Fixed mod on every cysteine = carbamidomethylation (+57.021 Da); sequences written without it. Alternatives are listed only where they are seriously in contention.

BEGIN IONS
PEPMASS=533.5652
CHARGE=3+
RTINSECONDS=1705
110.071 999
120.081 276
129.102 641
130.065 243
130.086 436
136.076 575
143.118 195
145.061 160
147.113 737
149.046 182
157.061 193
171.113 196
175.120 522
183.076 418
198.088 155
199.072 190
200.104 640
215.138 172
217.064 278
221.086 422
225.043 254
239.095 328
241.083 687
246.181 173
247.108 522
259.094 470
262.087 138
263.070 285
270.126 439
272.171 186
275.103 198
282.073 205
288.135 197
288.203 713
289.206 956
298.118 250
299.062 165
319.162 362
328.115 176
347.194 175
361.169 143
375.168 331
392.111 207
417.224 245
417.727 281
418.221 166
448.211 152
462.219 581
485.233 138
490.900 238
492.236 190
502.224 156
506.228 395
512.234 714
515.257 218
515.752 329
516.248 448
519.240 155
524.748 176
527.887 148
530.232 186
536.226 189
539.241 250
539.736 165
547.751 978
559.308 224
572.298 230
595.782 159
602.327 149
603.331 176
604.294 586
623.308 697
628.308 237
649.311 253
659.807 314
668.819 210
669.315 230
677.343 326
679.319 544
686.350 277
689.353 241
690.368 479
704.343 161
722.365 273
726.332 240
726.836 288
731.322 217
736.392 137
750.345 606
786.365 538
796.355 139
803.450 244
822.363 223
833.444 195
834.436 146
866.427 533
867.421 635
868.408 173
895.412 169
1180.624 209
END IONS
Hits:
- M(ox)DEIGNHYTEM(ox)VK - 0.99
Chemical formula: C66H103N17O25S2; Monoisotopic mass: 1597.6752 Da; Precursor mass error: -0.9 ppm; Share of listed intensity explained: 35%; Bonds covered: 10 of 12; Protein match: Protein POF1B (POF1B, Q8WVV4); Residues: 453-465
What each peak is:
immonium H: 110.071
y1-H2O+: 129.102
y1-NH3+: 130.086
immonium Y: 136.076
y1+: 147.113
b2-CH4SO+: 199.072
y2+: 246.181
b2+: 263.070
b3-CH4SO+: 328.115
b3+: 392.111
y7++: 462.219
p-CH4SO+++: 512.234
y9-CH4SO++: 515.752
y8++: 519.240
p-NH3+++: 527.887
y9-NH3++: 539.241
y9++: 547.751
y5-CH4SO+: 559.308
y10-CH4SO++: 572.298
y10-NH3++: 595.782
y10++: 604.294
y5+: 623.308
y11-H2O++: 659.807
y11++: 668.819
y11++ M+1: 669.315
y12++: 726.332
y12++ M+1: 726.836
y6+: 786.365

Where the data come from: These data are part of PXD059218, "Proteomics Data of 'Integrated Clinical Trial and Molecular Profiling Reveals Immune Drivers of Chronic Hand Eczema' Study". Source organism: Homo sapiens. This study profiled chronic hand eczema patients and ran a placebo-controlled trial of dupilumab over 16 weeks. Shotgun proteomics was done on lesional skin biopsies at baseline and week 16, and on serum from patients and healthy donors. Protease used: trypsin. Data were collected with HCD fragmentation on Orbitrap Exploris 480.